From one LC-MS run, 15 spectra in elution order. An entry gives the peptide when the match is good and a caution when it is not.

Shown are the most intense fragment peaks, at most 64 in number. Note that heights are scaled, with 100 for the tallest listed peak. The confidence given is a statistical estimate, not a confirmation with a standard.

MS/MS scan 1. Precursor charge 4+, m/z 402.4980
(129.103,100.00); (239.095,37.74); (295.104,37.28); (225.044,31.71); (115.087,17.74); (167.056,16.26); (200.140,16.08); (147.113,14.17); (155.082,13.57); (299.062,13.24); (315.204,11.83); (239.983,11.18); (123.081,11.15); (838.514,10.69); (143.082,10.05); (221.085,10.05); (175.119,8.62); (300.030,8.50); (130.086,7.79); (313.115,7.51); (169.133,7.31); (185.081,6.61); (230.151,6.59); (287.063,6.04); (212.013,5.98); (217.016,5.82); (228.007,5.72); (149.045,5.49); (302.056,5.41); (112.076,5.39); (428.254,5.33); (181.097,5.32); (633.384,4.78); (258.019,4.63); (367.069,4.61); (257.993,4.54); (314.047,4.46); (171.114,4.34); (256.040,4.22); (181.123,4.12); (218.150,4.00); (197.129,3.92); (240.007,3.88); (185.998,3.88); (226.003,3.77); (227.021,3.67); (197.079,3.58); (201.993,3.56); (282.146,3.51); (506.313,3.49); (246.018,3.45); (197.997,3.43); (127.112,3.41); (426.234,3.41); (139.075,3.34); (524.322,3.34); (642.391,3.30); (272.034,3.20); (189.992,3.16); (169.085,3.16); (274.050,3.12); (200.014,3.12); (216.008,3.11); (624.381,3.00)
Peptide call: AAAKPTTKPVAKQPAK
Estimated confidence: probable
Lower-ranked matches: none
Peak labels: y1 at 147.113, y2 at 218.150, y3 at 315.204, y6 at 642.391, y8 at 838.514, y12²⁺ at 633.384, b2 at 143.082, y1-H2O at 129.103, y1-NH3 at 130.086, y2-H2O at 200.140, y4-NH3 at 426.234, y12-H2O²⁺ at 624.381, a2 at 115.087

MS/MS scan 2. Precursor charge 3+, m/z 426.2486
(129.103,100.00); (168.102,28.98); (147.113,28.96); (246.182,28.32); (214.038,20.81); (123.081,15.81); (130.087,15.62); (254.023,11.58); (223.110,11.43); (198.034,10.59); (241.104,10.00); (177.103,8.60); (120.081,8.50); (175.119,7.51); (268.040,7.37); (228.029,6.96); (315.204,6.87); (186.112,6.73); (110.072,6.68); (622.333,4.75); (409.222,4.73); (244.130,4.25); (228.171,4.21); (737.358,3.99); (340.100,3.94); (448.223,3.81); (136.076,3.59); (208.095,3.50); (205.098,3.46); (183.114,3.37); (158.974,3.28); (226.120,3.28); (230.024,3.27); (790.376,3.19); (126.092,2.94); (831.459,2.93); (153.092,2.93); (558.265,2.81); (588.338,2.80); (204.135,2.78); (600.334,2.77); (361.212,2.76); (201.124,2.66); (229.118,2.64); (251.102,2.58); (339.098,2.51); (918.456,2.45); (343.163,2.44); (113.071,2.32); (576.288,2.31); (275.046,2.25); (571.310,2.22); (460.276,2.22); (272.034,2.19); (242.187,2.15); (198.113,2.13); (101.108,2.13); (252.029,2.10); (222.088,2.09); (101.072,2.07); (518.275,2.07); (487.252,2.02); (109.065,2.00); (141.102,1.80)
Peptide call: IKGFDKQVDVK
Estimated confidence: confident
Lower-ranked matches: none
Peak labels: y1 at 147.113, y2 at 246.182, y3 at 361.212, y4 at 460.276, y5 at 588.338, y7 at 831.459, y9²⁺ at 518.275, b2 at 242.187, y1-H2O at 129.103, y1-NH3 at 130.087, y2-H2O at 228.171, y5-NH3 at 571.310, b3-H2O²⁺ at 141.102, internal KGFD at 448.223, Q immonium at 101.072, K immonium at 101.108, F immonium at 120.081
Likely also present: LDNVAYR (2+, m/z 425.72): y1 at 175.119, b2 at 229.118, b3 at 343.163, y3 at 409.222, y5 at 622.333, y6 at 737.358

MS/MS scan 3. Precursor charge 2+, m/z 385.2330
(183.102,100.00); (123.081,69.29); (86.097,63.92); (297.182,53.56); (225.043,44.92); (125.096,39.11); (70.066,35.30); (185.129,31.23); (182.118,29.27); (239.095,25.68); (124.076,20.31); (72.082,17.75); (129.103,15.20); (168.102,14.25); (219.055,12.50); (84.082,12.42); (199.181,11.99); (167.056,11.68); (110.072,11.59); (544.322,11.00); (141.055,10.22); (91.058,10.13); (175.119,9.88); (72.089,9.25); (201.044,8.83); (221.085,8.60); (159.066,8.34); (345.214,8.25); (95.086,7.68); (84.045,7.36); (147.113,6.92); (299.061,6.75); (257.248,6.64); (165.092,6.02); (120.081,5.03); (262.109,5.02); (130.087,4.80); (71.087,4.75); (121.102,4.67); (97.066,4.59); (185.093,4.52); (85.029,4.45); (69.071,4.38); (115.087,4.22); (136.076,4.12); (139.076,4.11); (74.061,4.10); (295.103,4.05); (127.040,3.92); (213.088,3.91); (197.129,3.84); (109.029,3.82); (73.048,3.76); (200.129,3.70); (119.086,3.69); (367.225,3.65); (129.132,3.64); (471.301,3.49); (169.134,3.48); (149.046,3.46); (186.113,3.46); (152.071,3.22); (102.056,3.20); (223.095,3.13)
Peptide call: [Gln->pyro-Glu]-QTVIVAR
Estimated confidence: likely
Lower-ranked matches: none
Peak labels: y1 at 175.119, b2 at 213.088, a1 at 84.045, a2 at 185.093, V immonium at 72.082, T immonium at 74.061, L/I immonium at 86.097

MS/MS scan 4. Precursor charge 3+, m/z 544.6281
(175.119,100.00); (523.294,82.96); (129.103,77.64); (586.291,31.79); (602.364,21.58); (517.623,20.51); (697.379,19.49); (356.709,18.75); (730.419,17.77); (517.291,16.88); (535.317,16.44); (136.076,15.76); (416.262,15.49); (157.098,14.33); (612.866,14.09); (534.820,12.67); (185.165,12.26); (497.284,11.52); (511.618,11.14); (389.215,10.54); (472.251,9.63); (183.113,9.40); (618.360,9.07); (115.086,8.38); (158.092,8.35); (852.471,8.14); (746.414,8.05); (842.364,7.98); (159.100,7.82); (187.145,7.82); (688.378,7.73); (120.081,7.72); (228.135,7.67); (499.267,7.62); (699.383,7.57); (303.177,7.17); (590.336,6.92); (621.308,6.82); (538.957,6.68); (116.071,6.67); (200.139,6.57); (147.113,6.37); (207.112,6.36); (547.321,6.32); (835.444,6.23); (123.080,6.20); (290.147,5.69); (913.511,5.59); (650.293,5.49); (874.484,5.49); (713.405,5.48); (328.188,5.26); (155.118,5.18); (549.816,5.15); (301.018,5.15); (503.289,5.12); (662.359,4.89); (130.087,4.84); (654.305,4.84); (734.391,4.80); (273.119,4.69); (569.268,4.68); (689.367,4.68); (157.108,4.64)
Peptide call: QVRDRLTINM[Oxidation]VDR
Estimated confidence: confident
Lower-ranked matches: none
Peak labels: y1 at 175.119, y2 at 290.147, y3 at 389.215, y5 at 650.293, b2 at 228.135, b4 at 499.267, b5²⁺ at 328.188, y1-H2O at 157.108, y1-NH3 at 158.092, y2-NH3 at 273.119, y4-CH4SO at 472.251, y6-CH4SO at 699.383, y8-CH4SO at 913.511, b7-NH3 at 852.471, a2 at 200.139, p-CH4SO³⁺ at 523.294, p-NH3³⁺ at 538.957

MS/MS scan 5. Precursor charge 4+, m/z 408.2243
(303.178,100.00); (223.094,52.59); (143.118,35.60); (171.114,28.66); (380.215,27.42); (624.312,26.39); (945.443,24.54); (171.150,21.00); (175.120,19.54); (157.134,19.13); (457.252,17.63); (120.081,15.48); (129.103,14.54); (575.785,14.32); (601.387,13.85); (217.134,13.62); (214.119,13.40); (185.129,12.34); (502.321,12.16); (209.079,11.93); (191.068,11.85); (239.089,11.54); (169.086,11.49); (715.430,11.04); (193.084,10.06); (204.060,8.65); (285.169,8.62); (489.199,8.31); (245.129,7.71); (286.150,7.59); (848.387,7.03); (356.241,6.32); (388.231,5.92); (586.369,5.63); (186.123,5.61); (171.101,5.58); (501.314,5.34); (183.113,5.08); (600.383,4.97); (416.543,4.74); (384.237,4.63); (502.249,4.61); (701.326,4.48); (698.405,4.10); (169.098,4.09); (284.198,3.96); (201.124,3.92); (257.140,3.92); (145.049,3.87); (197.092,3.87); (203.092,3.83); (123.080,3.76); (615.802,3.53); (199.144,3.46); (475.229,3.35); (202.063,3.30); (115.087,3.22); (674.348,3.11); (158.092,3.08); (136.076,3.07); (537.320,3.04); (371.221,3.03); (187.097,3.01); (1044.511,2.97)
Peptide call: IAVVPFEDKRGDQR
Estimated confidence: confident
Lower-ranked matches: none
Peak labels: y1 at 175.120, y2 at 303.178, y4 at 475.229, y6²⁺ at 380.215, y8²⁺ at 502.249, y9²⁺ at 575.785, y10²⁺ at 624.312, y10³⁺ at 416.543, b2 at 185.129, b3 at 284.198, y1-NH3 at 158.092, y2-H2O at 285.169, y2-NH3 at 286.150, y10-NH3²⁺ at 615.802, a2 at 157.134, internal DKRG at 457.252, internal PFED at 489.199, F immonium at 120.081

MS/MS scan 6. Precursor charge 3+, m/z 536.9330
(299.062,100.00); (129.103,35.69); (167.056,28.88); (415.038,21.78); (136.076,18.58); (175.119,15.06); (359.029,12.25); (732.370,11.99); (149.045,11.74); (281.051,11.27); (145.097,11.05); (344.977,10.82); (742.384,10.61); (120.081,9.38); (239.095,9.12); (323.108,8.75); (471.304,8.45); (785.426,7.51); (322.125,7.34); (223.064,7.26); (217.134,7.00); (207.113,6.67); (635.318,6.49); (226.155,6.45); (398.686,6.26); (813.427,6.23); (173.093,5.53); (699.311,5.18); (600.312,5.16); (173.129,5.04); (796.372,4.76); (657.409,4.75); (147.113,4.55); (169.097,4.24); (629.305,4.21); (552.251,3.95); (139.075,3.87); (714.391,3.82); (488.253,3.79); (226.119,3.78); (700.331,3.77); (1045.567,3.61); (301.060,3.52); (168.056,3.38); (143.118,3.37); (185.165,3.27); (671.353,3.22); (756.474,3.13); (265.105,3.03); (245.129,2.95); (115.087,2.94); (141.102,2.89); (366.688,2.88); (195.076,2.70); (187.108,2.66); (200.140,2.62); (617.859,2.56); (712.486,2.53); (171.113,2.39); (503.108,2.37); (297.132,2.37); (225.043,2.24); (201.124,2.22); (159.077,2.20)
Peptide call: LGGRTDAAAPFEM[Oxidation]TR
Estimated confidence: probable
Lower-ranked matches: none
Peak labels: y1 at 175.119, y4 at 552.251, y5 at 699.311, y6 at 796.372, y6²⁺ at 398.686, b2 at 171.113, b6 at 600.312, b7 at 671.353, b8 at 742.384, b9 at 813.427, y5-CH4SO at 635.318, y6-CH4SO at 732.370, y6-CH4SO²⁺ at 366.688, a2 at 143.118, a3 at 200.140, a8 at 714.391, a9 at 785.426, F immonium at 120.081

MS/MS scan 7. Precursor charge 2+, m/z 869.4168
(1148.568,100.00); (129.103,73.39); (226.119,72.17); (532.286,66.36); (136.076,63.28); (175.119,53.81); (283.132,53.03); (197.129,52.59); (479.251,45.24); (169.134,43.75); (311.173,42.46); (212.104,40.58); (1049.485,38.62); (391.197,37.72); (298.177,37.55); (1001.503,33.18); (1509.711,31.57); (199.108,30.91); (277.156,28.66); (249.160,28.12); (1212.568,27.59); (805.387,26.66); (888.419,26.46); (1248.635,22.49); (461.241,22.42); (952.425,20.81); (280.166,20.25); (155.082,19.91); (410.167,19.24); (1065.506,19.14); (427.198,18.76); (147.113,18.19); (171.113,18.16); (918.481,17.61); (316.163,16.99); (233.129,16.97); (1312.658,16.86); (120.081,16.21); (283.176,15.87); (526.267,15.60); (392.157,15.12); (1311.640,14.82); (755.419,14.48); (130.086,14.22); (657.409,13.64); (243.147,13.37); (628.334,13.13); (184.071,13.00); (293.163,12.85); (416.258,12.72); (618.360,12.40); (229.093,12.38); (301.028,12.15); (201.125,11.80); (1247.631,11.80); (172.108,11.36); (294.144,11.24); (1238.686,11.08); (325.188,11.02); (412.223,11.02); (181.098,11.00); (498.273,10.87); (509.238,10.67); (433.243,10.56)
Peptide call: SGGPQVFLM[Oxidation]SADGSNVR
Estimated confidence: probable
Lower-ranked matches: none
Peak labels: y1 at 175.119, y5 at 532.286, y8 at 805.387, y9 at 952.425, y10 at 1065.506, y11 at 1212.568, y12 at 1311.640, b5 at 427.198, b6 at 526.267, y9-CH4SO at 888.419, y10-CH4SO at 1001.503, b3-H2O at 184.071, b5-NH3 at 410.167, b6-NH3 at 509.238, a6 at 498.273, F immonium at 120.081

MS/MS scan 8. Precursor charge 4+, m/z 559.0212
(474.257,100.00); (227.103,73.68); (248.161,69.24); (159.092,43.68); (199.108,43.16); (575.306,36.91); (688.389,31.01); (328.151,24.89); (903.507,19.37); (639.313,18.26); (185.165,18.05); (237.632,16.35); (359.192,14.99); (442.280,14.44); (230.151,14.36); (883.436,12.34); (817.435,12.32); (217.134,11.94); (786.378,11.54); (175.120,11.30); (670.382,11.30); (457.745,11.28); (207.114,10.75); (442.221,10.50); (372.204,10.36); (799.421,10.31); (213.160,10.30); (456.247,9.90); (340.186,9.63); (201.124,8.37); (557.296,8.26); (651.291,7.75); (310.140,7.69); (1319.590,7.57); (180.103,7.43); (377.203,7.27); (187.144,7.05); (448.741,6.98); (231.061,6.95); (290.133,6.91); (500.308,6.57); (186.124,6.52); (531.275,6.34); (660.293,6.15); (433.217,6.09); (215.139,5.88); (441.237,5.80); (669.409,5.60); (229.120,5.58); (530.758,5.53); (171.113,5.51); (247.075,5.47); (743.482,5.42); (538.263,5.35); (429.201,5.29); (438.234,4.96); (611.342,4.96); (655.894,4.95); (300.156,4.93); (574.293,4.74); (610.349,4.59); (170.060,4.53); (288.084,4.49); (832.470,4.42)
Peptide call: KGWKQWMDDGSPELTPETK
Estimated confidence: confident
Lower-ranked matches: none
Peak labels: y2 at 248.161, y3 at 377.203, y4 at 474.257, y4²⁺ at 237.632, y5 at 575.306, y6 at 688.389, y7 at 817.435, y8²⁺ at 457.745, b2 at 186.124, b3 at 372.204, b8²⁺ at 530.758, b11 at 1319.590, b11²⁺ at 660.293, y2-H2O at 230.151, y3-H2O at 359.192, y3-H2O²⁺ at 180.103, y4-H2O at 456.247, y4-NH3²⁺ at 229.120, y5-H2O at 557.296, y6-H2O at 670.382, y7-H2O at 799.421, y8-H2O²⁺ at 448.741, b5-H2O at 610.349, b11-H2O²⁺ at 651.291, internal TP-CO at 171.113, internal LT-CO at 187.144, internal TP at 199.108, internal LT at 215.139, internal PE at 227.103, internal DD at 231.061, internal MD at 247.075, internal DDG at 288.084, internal TPE-H2O at 310.140, internal TPE at 328.151, internal PEL at 340.186, internal TPET at 429.201, internal PELT at 441.237, W immonium at 159.092

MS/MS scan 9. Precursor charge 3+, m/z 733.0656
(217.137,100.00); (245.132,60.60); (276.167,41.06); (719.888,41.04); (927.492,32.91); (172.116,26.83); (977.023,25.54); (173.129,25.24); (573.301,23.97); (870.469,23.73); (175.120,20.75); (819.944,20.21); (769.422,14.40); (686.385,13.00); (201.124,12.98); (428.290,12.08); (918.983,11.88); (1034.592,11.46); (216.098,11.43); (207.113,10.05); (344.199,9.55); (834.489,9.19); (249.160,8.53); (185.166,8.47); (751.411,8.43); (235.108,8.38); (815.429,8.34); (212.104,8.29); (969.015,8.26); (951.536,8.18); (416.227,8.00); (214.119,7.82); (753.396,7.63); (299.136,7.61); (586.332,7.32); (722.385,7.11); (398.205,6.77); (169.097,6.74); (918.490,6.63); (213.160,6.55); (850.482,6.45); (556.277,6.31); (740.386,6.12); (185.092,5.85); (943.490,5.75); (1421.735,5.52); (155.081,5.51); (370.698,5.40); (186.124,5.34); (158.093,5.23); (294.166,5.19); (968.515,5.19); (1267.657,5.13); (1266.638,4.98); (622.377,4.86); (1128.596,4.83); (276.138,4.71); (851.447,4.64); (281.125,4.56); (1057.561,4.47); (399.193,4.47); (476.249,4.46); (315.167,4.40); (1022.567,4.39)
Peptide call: MLVNTTVPGRAEIEIPAETR
Estimated confidence: probable
Lower-ranked matches: none
Peak labels: y1 at 175.120, y2 at 276.167, y4 at 476.249, y5 at 573.301, y6 at 686.385, y7 at 815.429, y9 at 1057.561, y10 at 1128.596, y13²⁺ at 719.888, y14²⁺ at 769.422, y15²⁺ at 819.944, y16²⁺ at 870.469, y17²⁺ at 927.492, y18²⁺ at 977.023, b2 at 245.132, b3 at 344.199, y1-NH3 at 158.093, y5-NH3 at 556.277, y11-NH3 at 1267.657, y13-NH3 at 1421.735, y17-H2O²⁺ at 918.490, y17-NH3²⁺ at 918.983, y18-NH3²⁺ at 968.515, a2 at 217.137, internal PG at 155.081, internal PA at 169.097, internal TV-CO at 173.129, internal LV-CO at 185.166, internal VN-CO at 186.124, internal TV at 201.124, internal LV at 213.160, internal VN at 214.119, internal NT at 216.098, internal VNT at 315.167, y18-NH3²⁺ 13C at 969.015

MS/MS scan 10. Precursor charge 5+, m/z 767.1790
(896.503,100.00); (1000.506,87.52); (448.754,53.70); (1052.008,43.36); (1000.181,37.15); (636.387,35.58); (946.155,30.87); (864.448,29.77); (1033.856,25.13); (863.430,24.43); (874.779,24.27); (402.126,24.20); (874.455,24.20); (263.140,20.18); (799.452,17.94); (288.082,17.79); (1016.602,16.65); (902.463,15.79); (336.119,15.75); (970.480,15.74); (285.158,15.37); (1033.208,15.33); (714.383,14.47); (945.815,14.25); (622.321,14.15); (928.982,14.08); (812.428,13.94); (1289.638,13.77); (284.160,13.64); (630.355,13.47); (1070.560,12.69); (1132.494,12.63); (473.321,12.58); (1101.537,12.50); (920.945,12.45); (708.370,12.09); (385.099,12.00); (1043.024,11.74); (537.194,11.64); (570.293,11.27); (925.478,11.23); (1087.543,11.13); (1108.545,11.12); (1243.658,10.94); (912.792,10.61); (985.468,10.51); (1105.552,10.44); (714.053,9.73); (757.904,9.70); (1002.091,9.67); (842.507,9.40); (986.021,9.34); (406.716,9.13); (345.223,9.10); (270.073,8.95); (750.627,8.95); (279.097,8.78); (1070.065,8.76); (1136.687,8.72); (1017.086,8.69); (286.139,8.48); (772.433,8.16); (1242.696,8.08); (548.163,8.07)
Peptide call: GINDGDYVYVDGNPVDRPYRGWKPSDPYYKVAR
Estimated confidence: probable
Lower-ranked matches: none
Peak labels: y3 at 345.223, y4 at 473.321, y5 at 636.387, y6 at 799.452, y7 at 896.503, y7²⁺ at 448.754, y17²⁺ at 1070.065, y22³⁺ at 874.455, y23³⁺ at 912.792, y24³⁺ at 945.815, y25³⁺ at 1000.181, y26³⁺ at 1033.208, y27³⁺ at 1087.543, b3 at 285.158, internal DGD at 288.082, internal GDY at 336.119, internal NDGD at 402.126, y24³⁺ 13C at 946.155, y25³⁺ 13C at 1000.506, y17²⁺ 13C at 1070.560

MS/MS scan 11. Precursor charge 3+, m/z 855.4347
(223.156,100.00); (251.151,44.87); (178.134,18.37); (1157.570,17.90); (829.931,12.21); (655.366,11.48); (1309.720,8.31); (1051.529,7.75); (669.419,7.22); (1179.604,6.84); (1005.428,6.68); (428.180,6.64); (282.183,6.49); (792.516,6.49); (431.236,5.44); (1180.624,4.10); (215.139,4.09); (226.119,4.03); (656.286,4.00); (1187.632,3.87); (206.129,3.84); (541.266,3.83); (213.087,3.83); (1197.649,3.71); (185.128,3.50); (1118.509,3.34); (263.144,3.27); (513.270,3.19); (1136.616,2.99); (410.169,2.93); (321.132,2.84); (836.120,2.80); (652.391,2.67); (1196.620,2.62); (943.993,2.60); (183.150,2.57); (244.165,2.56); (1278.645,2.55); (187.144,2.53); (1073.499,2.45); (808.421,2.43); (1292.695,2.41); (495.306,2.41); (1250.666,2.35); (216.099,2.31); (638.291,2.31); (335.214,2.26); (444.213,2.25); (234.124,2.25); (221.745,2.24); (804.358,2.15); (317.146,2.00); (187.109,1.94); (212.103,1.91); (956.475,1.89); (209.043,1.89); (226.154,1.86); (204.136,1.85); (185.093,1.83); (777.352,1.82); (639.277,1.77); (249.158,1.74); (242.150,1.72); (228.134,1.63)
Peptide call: HIPDSQIDFSDIPEATEPQLRR
Estimated confidence: probable
Lower-ranked matches: none
Peak labels: y5 at 669.419, y5²⁺ at 335.214, y11 at 1309.720, y11²⁺ at 655.366, y14²⁺ at 829.931, y16²⁺ at 943.993, y18²⁺ at 1051.529, y20²⁺ at 1157.570, b2 at 251.151, y5-NH3 at 652.391, y10-NH3 at 1179.604, y11-NH3 at 1292.695, a2 at 223.156, internal PD-CO at 185.093, internal PD at 213.087, internal SQ at 216.099, internal PQ at 226.119, internal QI at 242.150, internal PDSQ at 428.180, internal DSQI at 444.213, internal PQLR at 495.306, internal PDSQI at 541.266, internal PDSQID at 656.286

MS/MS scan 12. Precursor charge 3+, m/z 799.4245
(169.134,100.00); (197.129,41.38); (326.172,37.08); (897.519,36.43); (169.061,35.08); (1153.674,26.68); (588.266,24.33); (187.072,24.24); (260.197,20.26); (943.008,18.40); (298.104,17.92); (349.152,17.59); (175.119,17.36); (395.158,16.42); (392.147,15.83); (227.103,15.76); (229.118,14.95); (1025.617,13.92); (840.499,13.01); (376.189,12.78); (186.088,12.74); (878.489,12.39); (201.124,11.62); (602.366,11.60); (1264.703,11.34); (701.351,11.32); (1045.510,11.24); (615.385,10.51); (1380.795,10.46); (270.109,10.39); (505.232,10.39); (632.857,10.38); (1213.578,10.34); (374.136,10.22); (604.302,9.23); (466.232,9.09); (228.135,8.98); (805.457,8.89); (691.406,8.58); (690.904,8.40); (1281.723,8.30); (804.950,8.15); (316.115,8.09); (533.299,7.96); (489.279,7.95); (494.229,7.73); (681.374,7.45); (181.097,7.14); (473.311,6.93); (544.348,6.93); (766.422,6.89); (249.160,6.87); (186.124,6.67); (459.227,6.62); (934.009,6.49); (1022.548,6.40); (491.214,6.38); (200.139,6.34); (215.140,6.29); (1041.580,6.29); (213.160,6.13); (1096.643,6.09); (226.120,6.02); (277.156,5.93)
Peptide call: EGEPVEFDIVQGAKGPQAANVLK
Estimated confidence: confident
Lower-ranked matches: none
Peak labels: y2 at 260.197, y4 at 473.311, y5 at 544.348, y6 at 615.385, y8 at 840.499, y9 at 897.519, y10 at 1025.617, y11 at 1096.643, y12 at 1153.674, y13 at 1281.723, y14 at 1380.795, y14²⁺ at 690.904, y17²⁺ at 878.489, y18²⁺ at 943.008, b2 at 187.072, b3 at 316.115, y13-NH3 at 1264.703, y13-NH3²⁺ at 632.857, y18-H2O²⁺ at 934.009, b2-H2O at 169.061, b3-H2O at 298.104, b4-H2O at 395.158, b5-H2O at 494.229, internal EPV at 326.172, internal EFD-H2O at 374.136, internal VEF at 376.189, internal EFD at 392.147, internal VEFD at 491.214, internal EFDI at 505.232, internal PVEFD at 588.266, internal PVEFDI at 701.351, y14²⁺ 13C at 691.406

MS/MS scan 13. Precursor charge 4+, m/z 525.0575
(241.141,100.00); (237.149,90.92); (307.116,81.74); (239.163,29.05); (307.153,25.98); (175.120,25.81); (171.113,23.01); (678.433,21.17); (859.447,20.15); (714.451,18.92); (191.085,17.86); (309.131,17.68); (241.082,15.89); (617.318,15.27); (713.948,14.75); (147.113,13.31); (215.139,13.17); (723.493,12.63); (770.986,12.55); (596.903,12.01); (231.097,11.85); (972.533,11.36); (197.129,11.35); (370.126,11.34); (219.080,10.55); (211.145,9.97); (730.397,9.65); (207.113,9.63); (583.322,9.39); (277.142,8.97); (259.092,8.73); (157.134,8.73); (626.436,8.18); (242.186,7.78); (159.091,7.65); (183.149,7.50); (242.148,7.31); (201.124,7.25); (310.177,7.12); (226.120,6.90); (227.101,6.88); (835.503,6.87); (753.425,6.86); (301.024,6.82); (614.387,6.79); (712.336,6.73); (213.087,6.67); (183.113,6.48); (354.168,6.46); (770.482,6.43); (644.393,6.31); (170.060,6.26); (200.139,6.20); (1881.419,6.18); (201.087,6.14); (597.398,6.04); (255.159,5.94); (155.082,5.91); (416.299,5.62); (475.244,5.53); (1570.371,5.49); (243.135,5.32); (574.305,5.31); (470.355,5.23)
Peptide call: AVEEELAYSLRLPPLLRK
Estimated confidence: probable
Lower-ranked matches: none
Peak labels: y1 at 147.113, y3 at 416.299, y5 at 626.436, y6 at 723.493, y10²⁺ at 596.903, y11²⁺ at 678.433, y12²⁺ at 713.948, y13²⁺ at 770.482, b2 at 171.113, y3-NH3²⁺ at 200.139, y12²⁺ 13C at 714.451

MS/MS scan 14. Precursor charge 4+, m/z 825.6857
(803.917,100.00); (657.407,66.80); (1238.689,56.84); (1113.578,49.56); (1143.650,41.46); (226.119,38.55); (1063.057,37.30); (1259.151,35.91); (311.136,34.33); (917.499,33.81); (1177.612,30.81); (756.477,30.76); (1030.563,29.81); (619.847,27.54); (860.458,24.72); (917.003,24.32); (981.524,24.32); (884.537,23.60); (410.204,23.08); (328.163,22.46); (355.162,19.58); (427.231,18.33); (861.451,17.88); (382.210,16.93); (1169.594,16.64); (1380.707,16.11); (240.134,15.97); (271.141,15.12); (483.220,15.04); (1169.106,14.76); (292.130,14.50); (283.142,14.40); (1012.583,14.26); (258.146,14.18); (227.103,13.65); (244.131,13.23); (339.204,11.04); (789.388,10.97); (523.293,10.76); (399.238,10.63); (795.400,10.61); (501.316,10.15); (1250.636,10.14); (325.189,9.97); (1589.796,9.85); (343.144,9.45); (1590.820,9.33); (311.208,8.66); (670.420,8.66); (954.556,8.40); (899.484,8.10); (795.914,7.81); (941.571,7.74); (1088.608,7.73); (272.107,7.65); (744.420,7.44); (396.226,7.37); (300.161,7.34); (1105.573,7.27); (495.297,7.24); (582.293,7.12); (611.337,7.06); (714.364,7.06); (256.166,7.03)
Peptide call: GNVGVIGSVYQTYELIPHRLNQFAFASYR
Estimated confidence: probable
Lower-ranked matches: none
Peak labels: y6 at 714.364, y13²⁺ at 803.917, y14²⁺ at 860.458, y15²⁺ at 917.003, y16²⁺ at 981.524, y17²⁺ at 1063.057, y18²⁺ at 1113.578, y19²⁺ at 1177.612, y20²⁺ at 1259.151, y23²⁺ at 1380.707, b3 at 271.141, b4 at 328.163, b5 at 427.231, y13-NH3 at 1589.796, y13-NH3²⁺ at 795.400, y19-NH3²⁺ at 1169.106, y20-NH3²⁺ at 1250.636, b4-NH3 at 311.136, b5-NH3 at 410.204, b6-NH3 at 523.293, a5 at 399.238, internal GSV-H2O at 226.119, internal IGS-H2O at 240.134, internal GSV at 244.131, internal VGV at 256.166, internal IGS at 258.146, internal YQ at 292.130, y15²⁺ 13C at 917.499

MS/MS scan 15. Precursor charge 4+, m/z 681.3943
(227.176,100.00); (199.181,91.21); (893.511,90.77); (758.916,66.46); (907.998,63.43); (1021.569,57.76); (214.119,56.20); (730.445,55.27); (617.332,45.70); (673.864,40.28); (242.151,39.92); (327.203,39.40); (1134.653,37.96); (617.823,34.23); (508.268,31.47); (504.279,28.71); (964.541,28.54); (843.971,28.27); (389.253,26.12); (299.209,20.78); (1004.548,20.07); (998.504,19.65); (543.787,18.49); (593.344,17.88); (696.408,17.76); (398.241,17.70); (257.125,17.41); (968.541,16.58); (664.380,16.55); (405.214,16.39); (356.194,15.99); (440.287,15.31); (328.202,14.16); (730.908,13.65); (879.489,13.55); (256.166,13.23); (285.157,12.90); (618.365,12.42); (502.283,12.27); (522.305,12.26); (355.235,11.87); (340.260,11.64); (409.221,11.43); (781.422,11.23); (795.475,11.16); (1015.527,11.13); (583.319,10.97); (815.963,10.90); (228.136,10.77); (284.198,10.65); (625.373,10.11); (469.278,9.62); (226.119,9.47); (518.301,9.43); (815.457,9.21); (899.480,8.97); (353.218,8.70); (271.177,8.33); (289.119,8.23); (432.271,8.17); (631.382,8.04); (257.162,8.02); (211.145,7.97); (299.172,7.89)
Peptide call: AAALIAGGAVIGAGLGLLFAPQTGAETRR
Estimated confidence: confident
Lower-ranked matches: none
Peak labels: y3 at 432.271, y9 at 1015.527, y9²⁺ at 508.268, y10²⁺ at 543.787, y12²⁺ at 673.864, y14²⁺ at 758.916, y15²⁺ at 815.457, y16²⁺ at 843.971, y17²⁺ at 879.489, y18²⁺ at 907.998, y19²⁺ at 964.541, b3 at 214.119, b4 at 327.203, b5 at 440.287, b8 at 625.373, b9 at 696.408, b10 at 795.475, y9-NH3 at 998.504, y18-NH3²⁺ at 899.480, a4 at 299.209, internal GAV at 228.136, internal IAG at 242.151, internal AAL at 256.166, internal AGGA at 257.125, internal AVI at 284.198, internal GGAV at 285.157, internal IAGG at 299.172, internal LIAG at 355.235, y15²⁺ 13C at 815.963

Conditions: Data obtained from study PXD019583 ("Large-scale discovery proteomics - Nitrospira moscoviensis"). Source species: Nitrospira moscoviensis. Recorded for this sample: strain: M-1; genome: NZ_CP011801.1; material: cells; medium: NOB mineral salts medium with nitrite; setting: membrane bioreactor, steady state; extract: membrane protein fraction (DDM solubilised). Digest: trypsin. Measurements were performed with Q Exactive as the instrument.